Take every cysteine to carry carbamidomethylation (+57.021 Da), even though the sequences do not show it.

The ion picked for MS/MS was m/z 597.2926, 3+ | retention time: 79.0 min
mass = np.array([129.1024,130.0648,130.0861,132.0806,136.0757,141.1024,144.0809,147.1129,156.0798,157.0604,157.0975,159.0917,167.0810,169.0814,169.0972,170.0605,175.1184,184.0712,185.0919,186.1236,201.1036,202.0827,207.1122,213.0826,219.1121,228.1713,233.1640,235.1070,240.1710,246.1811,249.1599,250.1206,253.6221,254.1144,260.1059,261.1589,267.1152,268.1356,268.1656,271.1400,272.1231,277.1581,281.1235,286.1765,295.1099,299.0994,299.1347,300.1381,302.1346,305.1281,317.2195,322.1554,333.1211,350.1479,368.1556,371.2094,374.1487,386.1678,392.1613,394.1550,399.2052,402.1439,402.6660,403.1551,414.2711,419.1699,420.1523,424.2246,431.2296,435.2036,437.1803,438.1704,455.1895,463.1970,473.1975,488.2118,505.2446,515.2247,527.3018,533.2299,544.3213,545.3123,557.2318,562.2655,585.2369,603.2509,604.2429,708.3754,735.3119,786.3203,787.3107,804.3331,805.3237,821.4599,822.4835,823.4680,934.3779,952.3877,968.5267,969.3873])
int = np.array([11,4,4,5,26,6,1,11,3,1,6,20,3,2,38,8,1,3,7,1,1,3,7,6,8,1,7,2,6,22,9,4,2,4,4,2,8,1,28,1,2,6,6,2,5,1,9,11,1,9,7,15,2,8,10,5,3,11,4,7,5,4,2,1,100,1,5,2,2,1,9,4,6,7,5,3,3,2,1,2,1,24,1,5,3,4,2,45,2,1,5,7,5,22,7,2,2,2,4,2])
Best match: WYSPSNSFIYMPAVK (prob. 99%)
PTMs: none
Molecular formula: C86H120N18O22S
Backbone bonds with an ion: 11 of 14
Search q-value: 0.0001
Species: Dreissena polymorpha
Neutral mass: 1788.856 Da
Stretches of unproven order: W1-Y2, P4-N6
Fragment matches: 129.1024 y1-H2O+, 130.0861 y1-NH3+, 136.0757 imm(Y), 141.1024 PA-CO internal, 147.1129 y1+, 157.0975 SP-CO internal, 159.0917 imm(W), 167.0810 SP-H2O internal, 169.0972 PA internal, 184.0712 SN-H2O internal, 185.0919 SP internal, 202.0827 SN internal, 207.1122 SF-CO internal, 228.1713 y2-H2O+, 233.1640 FI-CO internal, 235.1070 SF internal, 246.1811 y2+, 254.1144 SPS-H2O internal, 261.1589 FI internal, 267.1152 YM-CO internal, 268.1656 PAV internal, 272.1231 SPS internal, 281.1235 PSN-H2O internal, 295.1099 YM internal, 299.1347 PSN internal, 300.1381 MPA internal, 317.2195 y3+, 322.1554 a2+, 350.1479 b2+, 386.1678 SPSN internal, 392.1613 YMP internal, 399.2052 MPAV internal, 414.2711 y4+, 419.1699 b3-H2O+, 424.2246 FIY internal, 437.1803 b3+, 505.2446 IYMP internal, 545.3123 y5+, 603.2509 b5-H2O+, 708.3754 y6+, 735.3119 b6+, 804.3331 b7-H2O+, 821.4599 y7+, 952.3877 b8-NH3+, 968.5267 y8+

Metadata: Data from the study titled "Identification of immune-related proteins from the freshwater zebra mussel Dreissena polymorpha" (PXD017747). The sample comes from Dreissena polymorpha. Peptides were generated by digestion with trypsin. For these measurements the instrument was Q Exactive HF.